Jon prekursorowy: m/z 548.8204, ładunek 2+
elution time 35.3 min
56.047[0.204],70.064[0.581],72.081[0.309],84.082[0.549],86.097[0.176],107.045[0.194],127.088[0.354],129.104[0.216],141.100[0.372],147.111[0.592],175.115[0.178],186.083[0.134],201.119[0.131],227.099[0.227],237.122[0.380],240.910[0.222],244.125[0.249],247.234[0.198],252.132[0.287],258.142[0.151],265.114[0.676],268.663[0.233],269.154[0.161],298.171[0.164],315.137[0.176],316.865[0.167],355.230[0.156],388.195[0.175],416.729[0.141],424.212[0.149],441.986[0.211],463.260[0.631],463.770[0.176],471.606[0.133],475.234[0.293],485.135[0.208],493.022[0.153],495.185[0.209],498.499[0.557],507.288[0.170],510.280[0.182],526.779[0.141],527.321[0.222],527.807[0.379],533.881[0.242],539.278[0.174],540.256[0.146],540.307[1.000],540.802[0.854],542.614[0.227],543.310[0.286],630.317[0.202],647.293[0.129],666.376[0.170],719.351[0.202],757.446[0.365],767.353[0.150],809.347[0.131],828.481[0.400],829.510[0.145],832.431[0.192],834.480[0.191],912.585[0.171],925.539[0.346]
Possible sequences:
1. K[Carbamyl]PATLPEVAK, probability 0.90
Modifications: carbamylation on K1 | Calculated mass: 1095.6288 Da | Cleavages seen: 5 of 9 | Protein: DUF4057 domain-containing protein (L484_021568, W9S3B2) | Observed mass: 1095.626 Da | Residues whose order the peaks leave open: T4-L5, P6-A9
Identified fragments:
y(1) +K: 147.111
y(5): 543.310
y(7) +TL: 757.446
y(8) +A: 828.481
y(9) +P: 925.539
b(2)-NH3: 252.132
b(4)-NH3: 424.212
b(5)-H2O²⁺: 268.663
b(5)-NH3²⁺: 269.154
p-NH3²⁺: 540.307
Imm-P: 70.064
Imm-V: 72.081
Imm-L/I: 86.097

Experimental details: Sample: Morus alba. Experimental condition: material: suspension culture cells; extract: total protein, phenol extraction, tryptic digest. Protease used: trypsin. Instrument used: 6550 iFunnel Q-TOF LC/MS. Fragmentation used: CID.